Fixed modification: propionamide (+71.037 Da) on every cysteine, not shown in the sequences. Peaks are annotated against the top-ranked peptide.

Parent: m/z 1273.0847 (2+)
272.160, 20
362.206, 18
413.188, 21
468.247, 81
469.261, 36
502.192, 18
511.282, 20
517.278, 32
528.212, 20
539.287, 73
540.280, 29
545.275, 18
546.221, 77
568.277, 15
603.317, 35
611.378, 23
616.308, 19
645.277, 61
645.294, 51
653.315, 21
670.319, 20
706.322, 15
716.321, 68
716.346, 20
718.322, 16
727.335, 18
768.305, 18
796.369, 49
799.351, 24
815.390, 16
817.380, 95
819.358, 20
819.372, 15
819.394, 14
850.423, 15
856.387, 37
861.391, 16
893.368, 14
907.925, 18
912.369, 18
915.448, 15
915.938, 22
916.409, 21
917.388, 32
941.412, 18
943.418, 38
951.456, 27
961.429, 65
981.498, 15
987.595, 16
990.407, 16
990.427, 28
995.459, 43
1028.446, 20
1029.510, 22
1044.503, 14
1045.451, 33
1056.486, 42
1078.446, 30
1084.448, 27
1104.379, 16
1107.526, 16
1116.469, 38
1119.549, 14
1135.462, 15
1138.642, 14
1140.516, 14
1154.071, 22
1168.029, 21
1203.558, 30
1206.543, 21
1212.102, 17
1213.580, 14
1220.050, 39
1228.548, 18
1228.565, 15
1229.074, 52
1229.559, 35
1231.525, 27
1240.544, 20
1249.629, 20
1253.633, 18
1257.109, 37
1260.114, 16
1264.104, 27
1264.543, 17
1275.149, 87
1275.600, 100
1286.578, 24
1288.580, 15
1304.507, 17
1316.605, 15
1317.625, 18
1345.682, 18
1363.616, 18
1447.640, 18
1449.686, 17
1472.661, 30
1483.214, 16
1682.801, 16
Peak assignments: 468.247 y4; 539.287 y5; 917.388 y8; 1116.469 y11; 1229.559 y12; 1286.578 y13; 546.221 b5; 645.294 b6; 716.321 b7; 817.380 b8; 961.429 b10; 1316.605 b14; 995.459 y10-CH4SO; 727.335 y15-H2O(2+); 413.188 b4-H2O; 528.212 b5-H2O; 799.351 b8-H2O; 856.387 b9-H2O; 943.418 b10-H2O; 1056.486 b11-H2O; 1264.104 precursor-H2O(2+); 272.160 internal-VAT
Sequence: (pyro)-QAFTDVATGSLGQGLGAACGM(ox)AYTGK [fairly confident, 90%]
Modifications: cyclisation to pyroglutamate on the N-terminus and oxidation on M21
Formula: C108H169N29O38S2
Monoisotopic mass: 2544.1625 Da
Bonds covered: 11 of 25
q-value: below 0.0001
Taxon: Homo sapiens
Precursor neutral mass: 2544.155 Da

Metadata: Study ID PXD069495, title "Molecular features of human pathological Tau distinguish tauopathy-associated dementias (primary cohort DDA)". Material from Homo sapiens was analysed. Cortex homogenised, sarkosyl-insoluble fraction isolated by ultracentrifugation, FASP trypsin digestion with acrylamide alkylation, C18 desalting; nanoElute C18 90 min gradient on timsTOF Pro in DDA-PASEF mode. Recorded for this sample: material: cerebral cortex; clinical group: chronic traumatic encephalopathy; extract: sarkosyl-insoluble fraction. Proteolytic enzyme: trypsin. The spectra were recorded on timsTOF Pro.